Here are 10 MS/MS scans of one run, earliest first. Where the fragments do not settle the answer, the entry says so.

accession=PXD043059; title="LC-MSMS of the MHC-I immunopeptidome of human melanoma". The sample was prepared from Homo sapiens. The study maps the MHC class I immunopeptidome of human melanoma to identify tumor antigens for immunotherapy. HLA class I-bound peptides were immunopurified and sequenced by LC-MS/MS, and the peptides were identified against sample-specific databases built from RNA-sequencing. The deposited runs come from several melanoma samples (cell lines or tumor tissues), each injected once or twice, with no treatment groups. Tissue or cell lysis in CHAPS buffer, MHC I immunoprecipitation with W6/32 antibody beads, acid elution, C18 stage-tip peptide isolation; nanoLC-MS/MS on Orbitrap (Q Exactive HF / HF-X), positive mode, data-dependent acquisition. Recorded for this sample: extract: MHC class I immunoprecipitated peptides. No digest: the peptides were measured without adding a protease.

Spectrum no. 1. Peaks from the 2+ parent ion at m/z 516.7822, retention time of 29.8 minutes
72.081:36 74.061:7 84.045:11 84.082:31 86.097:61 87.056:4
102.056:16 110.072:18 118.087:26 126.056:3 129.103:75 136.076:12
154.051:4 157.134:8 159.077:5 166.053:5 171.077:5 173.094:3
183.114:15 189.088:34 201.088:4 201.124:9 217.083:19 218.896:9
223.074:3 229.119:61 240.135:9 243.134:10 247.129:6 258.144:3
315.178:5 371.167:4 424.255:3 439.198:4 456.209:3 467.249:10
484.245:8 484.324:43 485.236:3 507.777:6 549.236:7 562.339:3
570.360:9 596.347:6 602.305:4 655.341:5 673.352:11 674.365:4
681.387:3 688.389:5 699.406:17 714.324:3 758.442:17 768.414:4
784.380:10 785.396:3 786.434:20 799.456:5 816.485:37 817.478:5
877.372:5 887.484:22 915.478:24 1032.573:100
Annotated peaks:
72.081,imm. V
84.045,imm. E-H2O
84.082,imm. K-NH3
86.097,imm. L/I
102.056,imm. E
118.087,y1
189.088,a2
217.083,b2
229.119,y2-H2O
247.129,y2
456.209,b4-H2O
507.777,prec-H2O^2+
602.305,b5
655.341,b6-H2O
673.352,b6
688.389,y6
758.442,a7
768.414,b7-H2O
786.434,b7
799.456,y7-NH3
816.485,y7
887.484,a8
915.478,b8
Peptide candidates:
1) SEKEKAIEV (fairly high)
Theoretical neutral mass: 1031.5499 Da
From protein: Guanylate-binding protein 2 (GBP2, P32456)

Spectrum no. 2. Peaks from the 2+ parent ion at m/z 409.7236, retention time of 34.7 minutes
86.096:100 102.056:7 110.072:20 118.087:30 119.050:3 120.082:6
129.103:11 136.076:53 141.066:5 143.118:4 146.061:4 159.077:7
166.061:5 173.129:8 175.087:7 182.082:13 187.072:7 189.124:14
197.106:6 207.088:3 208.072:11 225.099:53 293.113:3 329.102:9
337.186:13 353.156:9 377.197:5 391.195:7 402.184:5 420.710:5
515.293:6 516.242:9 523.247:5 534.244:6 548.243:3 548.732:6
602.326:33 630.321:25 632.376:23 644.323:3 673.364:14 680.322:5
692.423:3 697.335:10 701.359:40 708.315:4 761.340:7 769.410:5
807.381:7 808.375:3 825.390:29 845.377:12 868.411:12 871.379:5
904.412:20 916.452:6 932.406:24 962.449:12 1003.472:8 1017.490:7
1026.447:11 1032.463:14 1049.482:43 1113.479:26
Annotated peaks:
86.096,imm. L/I
102.056,imm. E
118.087,y1
159.077,a2
187.072,b2
189.124,y2
602.326,a6
630.321,b6
632.376,y6
673.364,a7
701.359,b7
Peptide candidates:
1) GESRSIAV (very low)

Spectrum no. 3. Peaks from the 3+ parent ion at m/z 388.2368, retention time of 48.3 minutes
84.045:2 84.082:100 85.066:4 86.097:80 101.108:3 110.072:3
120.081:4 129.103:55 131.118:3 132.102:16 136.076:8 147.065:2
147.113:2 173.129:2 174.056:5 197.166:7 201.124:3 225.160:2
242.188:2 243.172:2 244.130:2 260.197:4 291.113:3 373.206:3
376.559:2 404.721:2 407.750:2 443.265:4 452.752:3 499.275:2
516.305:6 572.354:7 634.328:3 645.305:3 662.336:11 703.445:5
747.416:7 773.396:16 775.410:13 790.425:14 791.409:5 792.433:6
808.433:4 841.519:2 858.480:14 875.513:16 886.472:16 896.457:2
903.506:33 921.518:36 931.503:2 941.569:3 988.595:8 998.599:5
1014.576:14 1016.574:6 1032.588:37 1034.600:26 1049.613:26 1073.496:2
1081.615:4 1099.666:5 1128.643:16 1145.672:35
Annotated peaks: none
Peptide candidates: not identified

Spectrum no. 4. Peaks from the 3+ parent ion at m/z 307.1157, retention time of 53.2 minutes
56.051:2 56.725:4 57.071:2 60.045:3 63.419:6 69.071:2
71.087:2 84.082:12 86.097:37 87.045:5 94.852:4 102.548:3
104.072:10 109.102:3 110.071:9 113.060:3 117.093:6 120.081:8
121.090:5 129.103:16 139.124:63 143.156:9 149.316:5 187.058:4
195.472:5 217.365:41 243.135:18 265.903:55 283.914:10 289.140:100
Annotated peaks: none
Peptide candidates: unidentified

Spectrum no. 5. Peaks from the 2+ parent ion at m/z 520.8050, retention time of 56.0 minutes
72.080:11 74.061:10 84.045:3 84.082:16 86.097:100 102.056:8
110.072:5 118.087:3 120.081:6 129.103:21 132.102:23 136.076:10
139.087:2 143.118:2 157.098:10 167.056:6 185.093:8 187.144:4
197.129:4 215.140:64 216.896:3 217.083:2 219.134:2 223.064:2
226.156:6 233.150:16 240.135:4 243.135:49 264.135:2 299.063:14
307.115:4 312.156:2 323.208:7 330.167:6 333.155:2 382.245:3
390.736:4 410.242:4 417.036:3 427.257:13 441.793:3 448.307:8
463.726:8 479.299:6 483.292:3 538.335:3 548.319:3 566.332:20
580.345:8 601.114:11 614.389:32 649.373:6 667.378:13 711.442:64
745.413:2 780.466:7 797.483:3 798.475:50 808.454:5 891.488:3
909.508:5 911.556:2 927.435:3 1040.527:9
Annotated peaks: none
Peptide candidates: none found

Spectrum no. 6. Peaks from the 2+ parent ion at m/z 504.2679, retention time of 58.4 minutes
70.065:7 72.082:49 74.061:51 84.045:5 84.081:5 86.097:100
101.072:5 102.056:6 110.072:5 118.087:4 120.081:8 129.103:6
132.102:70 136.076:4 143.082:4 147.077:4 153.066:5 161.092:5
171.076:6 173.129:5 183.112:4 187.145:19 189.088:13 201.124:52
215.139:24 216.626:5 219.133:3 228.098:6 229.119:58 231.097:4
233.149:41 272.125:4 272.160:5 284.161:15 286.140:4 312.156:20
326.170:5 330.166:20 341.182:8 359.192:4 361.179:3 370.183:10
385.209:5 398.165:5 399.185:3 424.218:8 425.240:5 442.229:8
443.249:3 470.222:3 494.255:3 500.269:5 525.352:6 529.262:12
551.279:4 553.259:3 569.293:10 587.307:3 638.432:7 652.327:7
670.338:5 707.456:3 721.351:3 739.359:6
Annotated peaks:
72.082,imm. V
74.061,imm. T
84.045,imm. E-H2O
86.097,imm. L/I
102.056,imm. E
132.102,y1
161.092,int ST-CO
171.076,int ST-H2O
189.088,int ST
201.124,a2
215.139,y2-H2O
229.119,b2
231.097,int ET
233.149,y2
272.160,int TLG
312.156,b3-H2O
330.166,b3
359.192,int TLGS
425.240,b4-H2O
443.249,b4
500.269,b5
569.293,b6-H2O
587.307,b6
670.338,b7-H2O
Peptide candidates:
1) VETLGSTSTI (high)
Theoretical neutral mass: 1006.5183 Da

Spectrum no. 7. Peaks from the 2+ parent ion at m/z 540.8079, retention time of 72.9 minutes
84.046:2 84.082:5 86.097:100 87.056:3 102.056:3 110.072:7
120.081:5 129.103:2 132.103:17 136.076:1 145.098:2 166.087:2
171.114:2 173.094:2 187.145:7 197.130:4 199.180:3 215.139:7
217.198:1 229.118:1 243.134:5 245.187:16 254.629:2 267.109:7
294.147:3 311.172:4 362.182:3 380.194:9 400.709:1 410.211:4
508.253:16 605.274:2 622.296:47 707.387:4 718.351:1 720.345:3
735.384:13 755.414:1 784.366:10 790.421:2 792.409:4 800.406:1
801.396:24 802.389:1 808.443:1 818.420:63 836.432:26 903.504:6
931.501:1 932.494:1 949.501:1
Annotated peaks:
84.046,imm. E-H2O
86.097,imm. L/I
87.056,imm. N
102.056,imm. E
110.072,imm. H
132.103,y1
187.145,int LT-CO
197.130,int LT-H2O
215.139,int LT
243.134,int EI
245.187,y2
254.629,b4^2+
267.109,b2
362.182,b3-H2O
380.194,b3
410.211,b7-NH3^2+
508.253,b4
605.274,b5-NH3
622.296,b5
707.387,a6
718.351,b6-NH3
735.384,b6
818.420,b7-H2O
836.432,b7
931.501,b8-H2O
932.494,b8-NH3
949.501,b8
Peptide candidates:
1) HEIQNLTLI (high)
Theoretical neutral mass: 1079.5975 Da
From protein: DNA polymerase zeta catalytic subunit (REV3L, O60673)

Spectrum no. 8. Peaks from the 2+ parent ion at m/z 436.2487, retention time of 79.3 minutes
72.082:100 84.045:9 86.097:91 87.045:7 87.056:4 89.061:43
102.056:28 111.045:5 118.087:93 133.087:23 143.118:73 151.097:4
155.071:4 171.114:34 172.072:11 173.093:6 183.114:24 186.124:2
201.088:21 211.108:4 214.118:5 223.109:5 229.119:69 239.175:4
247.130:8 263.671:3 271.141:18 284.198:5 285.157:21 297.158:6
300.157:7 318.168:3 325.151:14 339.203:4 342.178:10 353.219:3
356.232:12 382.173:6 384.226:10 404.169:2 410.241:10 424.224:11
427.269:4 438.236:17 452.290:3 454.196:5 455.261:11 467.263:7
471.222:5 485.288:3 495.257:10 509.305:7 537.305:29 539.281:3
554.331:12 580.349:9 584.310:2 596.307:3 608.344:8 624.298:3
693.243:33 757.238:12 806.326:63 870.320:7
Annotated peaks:
72.082,imm. V
84.045,imm. E-H2O
86.097,imm. L/I
87.056,imm. N
102.056,imm. E
118.087,y1
143.118,a2
171.114,b2
172.072,int GN
173.093,int AE-CO
186.124,int NV-CO
201.088,int AE
214.118,int NV
229.119,y2-H2O
247.130,y2
271.141,int GNV
284.198,b3
285.157,int LGN
300.157,y3-H2O
318.168,y3
342.178,int GNVA
384.226,int LGNV
427.269,a5
438.236,b5-NH3
455.261,b5
537.305,b6-NH3
554.331,b6
608.344,b7-NH3
Peptide candidates:
1) GLLGNVAEV (fairly high)
Theoretical neutral mass: 870.4811 Da
From protein: Protein zer-1 homolog (ZER1, Q7Z7L7)

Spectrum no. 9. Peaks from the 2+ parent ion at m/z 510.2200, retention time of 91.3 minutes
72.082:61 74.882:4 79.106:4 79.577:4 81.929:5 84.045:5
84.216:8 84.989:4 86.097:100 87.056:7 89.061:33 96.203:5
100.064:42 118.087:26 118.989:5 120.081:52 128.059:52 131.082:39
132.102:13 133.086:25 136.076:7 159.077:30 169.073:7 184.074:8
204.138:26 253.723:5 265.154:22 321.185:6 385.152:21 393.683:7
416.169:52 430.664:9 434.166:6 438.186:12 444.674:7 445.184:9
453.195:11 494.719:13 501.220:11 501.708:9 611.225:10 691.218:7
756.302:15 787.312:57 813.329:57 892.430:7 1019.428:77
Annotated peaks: none
Peptide candidates: unknown

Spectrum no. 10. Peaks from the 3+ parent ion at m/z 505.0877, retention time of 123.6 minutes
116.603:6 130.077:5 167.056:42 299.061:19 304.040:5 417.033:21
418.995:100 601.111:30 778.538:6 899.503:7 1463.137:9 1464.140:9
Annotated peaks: none
Peptide candidates: no confident match